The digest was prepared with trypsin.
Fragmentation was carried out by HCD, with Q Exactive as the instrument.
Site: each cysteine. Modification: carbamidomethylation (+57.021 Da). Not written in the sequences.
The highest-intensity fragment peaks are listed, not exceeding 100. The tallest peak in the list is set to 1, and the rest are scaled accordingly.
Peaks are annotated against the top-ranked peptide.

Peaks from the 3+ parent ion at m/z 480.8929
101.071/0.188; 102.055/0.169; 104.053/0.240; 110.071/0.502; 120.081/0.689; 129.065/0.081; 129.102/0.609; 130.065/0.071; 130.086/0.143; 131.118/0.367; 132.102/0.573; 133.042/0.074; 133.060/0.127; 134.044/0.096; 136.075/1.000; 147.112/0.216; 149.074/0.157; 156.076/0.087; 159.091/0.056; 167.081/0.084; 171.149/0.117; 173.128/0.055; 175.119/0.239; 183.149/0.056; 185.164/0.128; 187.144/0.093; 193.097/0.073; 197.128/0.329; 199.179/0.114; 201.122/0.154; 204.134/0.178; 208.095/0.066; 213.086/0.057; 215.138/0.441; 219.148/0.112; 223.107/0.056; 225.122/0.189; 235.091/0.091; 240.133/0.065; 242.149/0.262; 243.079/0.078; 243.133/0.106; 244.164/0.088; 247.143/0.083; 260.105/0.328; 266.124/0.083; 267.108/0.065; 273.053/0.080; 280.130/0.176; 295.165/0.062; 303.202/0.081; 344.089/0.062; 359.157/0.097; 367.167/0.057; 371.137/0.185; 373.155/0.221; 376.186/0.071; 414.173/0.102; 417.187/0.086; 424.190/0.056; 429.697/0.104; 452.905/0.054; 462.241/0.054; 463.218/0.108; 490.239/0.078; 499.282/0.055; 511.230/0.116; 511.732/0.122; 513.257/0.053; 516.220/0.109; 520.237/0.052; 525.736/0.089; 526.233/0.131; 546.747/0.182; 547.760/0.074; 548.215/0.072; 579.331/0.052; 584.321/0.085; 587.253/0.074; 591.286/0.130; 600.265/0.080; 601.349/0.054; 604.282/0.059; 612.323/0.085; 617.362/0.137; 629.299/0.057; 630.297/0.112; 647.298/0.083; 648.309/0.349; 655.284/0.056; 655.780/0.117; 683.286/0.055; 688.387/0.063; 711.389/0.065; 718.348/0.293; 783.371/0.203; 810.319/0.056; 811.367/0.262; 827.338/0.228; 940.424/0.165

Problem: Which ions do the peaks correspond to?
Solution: y1 (133.060); y2 (280.130); y3 (417.187); y5 (683.286); y7 (827.338); y7^2 (414.173); y8 (940.424); y10^2 (600.265); b2 (242.149); y7-NH3 (810.319); y9-H2O^2 (525.736); y9-NH3^2 (526.233); y11-H2O^2 (655.284); y11-NH3^2 (655.780); b2-NH3 (225.122); Imm-Q (101.071); Imm-E (102.055); Imm-M (104.053); Imm-H (110.071); Imm-F (120.081)

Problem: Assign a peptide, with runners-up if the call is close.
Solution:
* LQMQIGSHEHFN - 99%